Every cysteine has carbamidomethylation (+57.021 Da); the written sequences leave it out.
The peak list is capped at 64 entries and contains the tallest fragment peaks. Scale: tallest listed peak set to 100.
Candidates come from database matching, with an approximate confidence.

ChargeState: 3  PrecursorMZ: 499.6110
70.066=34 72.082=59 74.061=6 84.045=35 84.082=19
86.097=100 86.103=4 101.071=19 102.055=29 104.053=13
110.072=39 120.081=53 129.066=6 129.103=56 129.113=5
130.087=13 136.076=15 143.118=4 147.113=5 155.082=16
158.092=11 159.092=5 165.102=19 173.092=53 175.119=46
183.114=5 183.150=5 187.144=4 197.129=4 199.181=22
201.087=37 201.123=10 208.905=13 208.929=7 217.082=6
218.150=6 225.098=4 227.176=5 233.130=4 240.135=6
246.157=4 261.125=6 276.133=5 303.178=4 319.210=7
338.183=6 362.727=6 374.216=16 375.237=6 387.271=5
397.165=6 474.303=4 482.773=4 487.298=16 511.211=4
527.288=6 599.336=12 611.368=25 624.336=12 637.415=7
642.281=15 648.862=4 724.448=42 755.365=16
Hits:
1) AEVTDEKLHVTVR (99%)
Calculated monoisotopic mass: 1495.7995 Da | Matched intensity: 56% | Protein match: Protein kinase C (PRKCA, A0ABI7X0T1) | Species: Felis catus | Neutral mass: 1495.811 Da
Ions assigned:
m/z 72.082: imm V
m/z 74.061: imm T
m/z 84.045: imm E-H2O
m/z 84.082: imm K-NH3
m/z 86.097: imm L/I
m/z 102.055: imm E
m/z 110.072: imm H
m/z 129.113: imm R
m/z 158.092: y1-NH3
m/z 173.092: a2
m/z 175.119: y1
m/z 183.114: int(VT-H2O)
m/z 201.087: b2
m/z 201.123: int(VT)
m/z 217.082: int(TD)
m/z 338.183: int(HVT)
m/z 362.727: y6^2
m/z 375.237: y3
m/z 474.303: y4
m/z 599.336: y10^2
m/z 611.368: y5
m/z 648.862: y11^2
m/z 724.448: y6
m/z 755.365: b7-H2O

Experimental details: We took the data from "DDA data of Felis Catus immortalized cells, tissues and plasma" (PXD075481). Sample source (organism): Felis catus. Protease used: trypsin. The fragmentation method was HCD, and the measurements were made on Q Exactive HF.